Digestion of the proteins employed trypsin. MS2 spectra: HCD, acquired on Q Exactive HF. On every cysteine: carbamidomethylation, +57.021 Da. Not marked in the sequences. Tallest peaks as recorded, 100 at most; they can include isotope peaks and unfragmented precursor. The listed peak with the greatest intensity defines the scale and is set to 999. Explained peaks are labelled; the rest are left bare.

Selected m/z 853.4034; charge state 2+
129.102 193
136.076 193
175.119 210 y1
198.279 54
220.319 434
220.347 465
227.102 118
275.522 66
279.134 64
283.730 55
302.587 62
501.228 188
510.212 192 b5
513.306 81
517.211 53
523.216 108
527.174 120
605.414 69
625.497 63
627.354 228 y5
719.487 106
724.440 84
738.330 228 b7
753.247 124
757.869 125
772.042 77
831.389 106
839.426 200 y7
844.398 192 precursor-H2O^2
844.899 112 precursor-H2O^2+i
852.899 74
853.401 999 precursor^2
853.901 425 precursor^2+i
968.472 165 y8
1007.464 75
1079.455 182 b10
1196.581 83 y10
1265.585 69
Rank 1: VTATDLDEPDTLHTR with a sodium ion in place of a proton (+21.982 Da); the site is not settled
Probability: 40%
Measured neutral mass: 1704.792 Da